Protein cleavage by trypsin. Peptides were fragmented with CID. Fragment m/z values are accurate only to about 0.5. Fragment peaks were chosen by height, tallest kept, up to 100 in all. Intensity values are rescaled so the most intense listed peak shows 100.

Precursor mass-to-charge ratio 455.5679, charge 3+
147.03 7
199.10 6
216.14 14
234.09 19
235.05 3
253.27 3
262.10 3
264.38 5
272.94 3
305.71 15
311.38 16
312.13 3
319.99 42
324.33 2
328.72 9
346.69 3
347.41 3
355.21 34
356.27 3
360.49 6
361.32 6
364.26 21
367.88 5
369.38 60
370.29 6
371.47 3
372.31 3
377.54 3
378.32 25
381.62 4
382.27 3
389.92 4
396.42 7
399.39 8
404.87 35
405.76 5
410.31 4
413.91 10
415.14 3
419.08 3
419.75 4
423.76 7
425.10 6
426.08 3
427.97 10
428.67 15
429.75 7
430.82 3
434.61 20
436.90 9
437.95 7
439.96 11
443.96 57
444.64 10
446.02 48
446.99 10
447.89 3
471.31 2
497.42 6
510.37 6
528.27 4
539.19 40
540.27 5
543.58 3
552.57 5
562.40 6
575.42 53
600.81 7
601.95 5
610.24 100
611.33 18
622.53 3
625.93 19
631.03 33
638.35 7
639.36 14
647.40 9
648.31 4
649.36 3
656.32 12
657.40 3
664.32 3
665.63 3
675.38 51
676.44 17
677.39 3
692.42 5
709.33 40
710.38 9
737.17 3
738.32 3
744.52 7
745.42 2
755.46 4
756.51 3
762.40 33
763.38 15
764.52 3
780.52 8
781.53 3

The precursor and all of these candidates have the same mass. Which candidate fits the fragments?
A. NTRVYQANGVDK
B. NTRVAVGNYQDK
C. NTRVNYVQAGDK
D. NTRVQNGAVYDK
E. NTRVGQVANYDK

E, i.e. NTRVGQVANYDK. The b and y ion matches total 14 for A, 12 for B, 14 for C, 12 for D and 24 for E.

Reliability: 0.99
Fragment assignments: [(147.03, "y_1+"), (216.14, "b_2+"), (262.10, "y_2+"), (305.71, "y_5++"), (328.72, "b_6++"), (355.21, "y_6++"), (369.38, "b_7-H2O++"), (378.32, "b_7++"), (404.87, "b_8-H2O++"), (413.91, "b_8++"), (425.10, "y_3+"), (471.31, "b_4+"), (528.27, "b_5+"), (539.19, "y_4+"), (540.27, "y_4+ 13C"), (575.42, "y_10++"), (610.24, "y_5+"), (611.33, "y_5+ 13C"), (625.93, "y_11++"), (656.32, "b_6+"), (657.40, "b_6+ 13C"), (709.33, "y_6+"), (710.38, "y_6+ 13C"), (755.46, "b_7+"), (756.51, "b_7+ 13C")]